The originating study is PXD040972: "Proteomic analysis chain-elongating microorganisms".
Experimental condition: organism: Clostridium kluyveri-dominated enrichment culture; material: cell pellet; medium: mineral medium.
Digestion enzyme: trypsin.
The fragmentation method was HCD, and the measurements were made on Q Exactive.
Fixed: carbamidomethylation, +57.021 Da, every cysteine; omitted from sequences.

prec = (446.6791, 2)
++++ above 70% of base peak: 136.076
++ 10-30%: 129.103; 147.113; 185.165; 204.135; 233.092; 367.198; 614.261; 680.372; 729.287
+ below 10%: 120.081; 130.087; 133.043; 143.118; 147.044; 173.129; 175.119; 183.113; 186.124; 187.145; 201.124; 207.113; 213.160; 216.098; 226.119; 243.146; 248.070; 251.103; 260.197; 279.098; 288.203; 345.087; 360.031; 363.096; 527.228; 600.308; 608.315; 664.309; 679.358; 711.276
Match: YDSCYGK (0.99)
Modified residues: only the fixed ones
Monoisotopic mass: 891.3433 Da
Mass error: +0.4 ppm
Intensity explained: 65%
Bonds covered: 6 of 6
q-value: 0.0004
Observed mass: 891.344 Da
Annotated peaks:
  129.103 y1-H2O
  130.087 y1-NH3
  133.043 imm(C(cam))
  136.076 imm(Y)
  147.113 y1
  186.124 y2-H2O
  204.135 y2
  248.070 int(SC)
  251.103 a2
  279.098 b2
  345.087 int(DSC-H2O)
  363.096 int(DSC)
  367.198 y3
  527.228 y4
  614.261 y5
  711.276 y6-H2O
  729.287 y6